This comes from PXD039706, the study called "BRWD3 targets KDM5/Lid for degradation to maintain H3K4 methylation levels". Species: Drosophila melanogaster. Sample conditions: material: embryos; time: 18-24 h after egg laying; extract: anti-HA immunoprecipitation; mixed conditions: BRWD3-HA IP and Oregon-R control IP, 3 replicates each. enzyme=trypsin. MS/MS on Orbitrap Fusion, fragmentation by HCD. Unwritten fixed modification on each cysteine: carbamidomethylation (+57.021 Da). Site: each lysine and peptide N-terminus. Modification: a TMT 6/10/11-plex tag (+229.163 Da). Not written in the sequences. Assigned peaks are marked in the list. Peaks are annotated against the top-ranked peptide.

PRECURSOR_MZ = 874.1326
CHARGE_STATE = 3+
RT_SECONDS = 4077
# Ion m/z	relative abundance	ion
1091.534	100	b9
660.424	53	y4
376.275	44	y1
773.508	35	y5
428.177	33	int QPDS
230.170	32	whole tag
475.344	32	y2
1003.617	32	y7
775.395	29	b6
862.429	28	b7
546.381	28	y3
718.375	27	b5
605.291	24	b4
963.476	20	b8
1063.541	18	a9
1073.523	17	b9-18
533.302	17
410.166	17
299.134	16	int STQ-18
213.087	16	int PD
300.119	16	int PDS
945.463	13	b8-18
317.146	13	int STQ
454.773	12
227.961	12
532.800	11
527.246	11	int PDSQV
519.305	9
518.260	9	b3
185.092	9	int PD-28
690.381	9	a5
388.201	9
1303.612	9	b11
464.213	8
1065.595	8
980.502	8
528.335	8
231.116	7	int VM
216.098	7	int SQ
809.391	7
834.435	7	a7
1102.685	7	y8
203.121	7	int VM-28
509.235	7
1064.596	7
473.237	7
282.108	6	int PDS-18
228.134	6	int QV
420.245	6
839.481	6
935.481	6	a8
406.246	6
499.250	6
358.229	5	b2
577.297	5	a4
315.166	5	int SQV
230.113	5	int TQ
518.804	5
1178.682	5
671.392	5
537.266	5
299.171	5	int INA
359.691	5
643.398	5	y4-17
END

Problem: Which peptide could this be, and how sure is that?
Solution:
1. GACSLGSTQPDSQVMVINAVK, probability 99%

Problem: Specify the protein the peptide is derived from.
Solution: Rhea, isoform B (rhea, Q9VSL8), residues 2074 to 2094 (other genes whose proteins hold it: 1).